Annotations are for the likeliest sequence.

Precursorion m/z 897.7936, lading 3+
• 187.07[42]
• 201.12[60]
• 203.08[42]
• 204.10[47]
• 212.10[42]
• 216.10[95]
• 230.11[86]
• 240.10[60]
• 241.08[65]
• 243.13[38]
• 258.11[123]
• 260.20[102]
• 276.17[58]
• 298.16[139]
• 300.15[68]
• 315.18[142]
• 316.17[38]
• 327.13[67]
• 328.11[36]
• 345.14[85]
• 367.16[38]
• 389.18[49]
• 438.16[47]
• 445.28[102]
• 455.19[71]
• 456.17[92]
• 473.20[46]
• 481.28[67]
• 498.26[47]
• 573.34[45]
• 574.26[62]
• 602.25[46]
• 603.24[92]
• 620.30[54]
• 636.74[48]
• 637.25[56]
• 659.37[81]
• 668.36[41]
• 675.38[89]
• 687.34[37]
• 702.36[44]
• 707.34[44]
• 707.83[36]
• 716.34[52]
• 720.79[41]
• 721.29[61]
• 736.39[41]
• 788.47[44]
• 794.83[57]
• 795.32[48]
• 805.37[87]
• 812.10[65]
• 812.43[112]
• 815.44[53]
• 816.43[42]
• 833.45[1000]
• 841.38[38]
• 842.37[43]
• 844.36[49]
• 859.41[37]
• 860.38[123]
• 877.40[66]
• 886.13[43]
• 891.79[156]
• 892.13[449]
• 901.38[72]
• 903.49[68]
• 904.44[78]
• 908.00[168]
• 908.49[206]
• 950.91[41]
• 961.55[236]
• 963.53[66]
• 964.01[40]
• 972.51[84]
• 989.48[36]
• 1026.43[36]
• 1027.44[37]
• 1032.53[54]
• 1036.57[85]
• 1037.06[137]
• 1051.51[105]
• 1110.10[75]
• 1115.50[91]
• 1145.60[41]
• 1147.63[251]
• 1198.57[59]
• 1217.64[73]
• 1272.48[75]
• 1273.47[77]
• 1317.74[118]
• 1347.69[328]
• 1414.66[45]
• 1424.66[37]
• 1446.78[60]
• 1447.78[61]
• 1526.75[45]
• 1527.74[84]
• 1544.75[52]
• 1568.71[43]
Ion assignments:
260.20,y2+ +LK
445.28,y5+ +GGA
573.34,y6+ +Q
736.39,y7+ +Y
833.45,y8+ +P
961.55,y9+ +K
481.28,y9++
1147.63,y10+ +W
1317.74,y12+ +GL
659.37,y12++
1446.78,y13+ +E
908.00,y17++
972.51,y18++ +E
1036.57,y19++ +K
1110.10,y20++ +F
1217.64,y22++ +SQ
812.10,y22+++
258.11,b2+ +QE
345.14,b3+ +S
473.20,b4+ +Q
877.40,b7+ +FKE
716.34,b13++
1544.75,b14+ +L
816.43,y8-NH3+
964.01,y18-NH3++
240.10,b2-H2O+
241.08,b2-NH3+
327.13,b3-H2O+
328.11,b3-NH3+
455.19,b4-H2O+
456.17,b4-NH3+
602.25,b5-H2O+
603.24,b5-NH3+
859.41,b7-H2O+
860.38,b7-NH3+
1115.50,b10-NH3+
1414.66,b13-NH3+
707.34,b13-H2O++
707.83,b13-NH3++
1526.75,b14-H2O+
1527.74,b14-NH3+
1051.51,b18-NH3++
230.11,a2+
891.79,precursor-H2O+++
892.13,precursor-NH3+++
187.07,int(EG)
216.10,int(SQ)
243.13,int(LE)
276.17,int(FK)
300.15,int(LEG)
315.18,int(WK)
389.18,int(PYQ)
498.26,int(PSALE)
574.26,int(PYQGGA)
812.43,y22+++ iso1
908.49,y17++ iso1
1447.78,y13+ iso1
Candidate sequences:
1. QESQFKEPSALEGLWKPYQGGALK | very likely, 90%
Modifications: none
Mass error: -4.2 ppm
Share of listed intensity explained: 69%
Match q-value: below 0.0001
Protein match: oxoglutarate dehydrogenase (succinyl-transferring) (sucA, Q1CZK3)
Protein positions: 538-561
Protein's organism: Myxococcus xanthus

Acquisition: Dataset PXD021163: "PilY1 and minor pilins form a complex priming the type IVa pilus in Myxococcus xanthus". Sample species: Myxococcus xanthus DK 1622. Conditions of this sample: strain: DK1622 derivative. Proteins were cut into peptides with trypsin. Analysis was carried out on Q Exactive.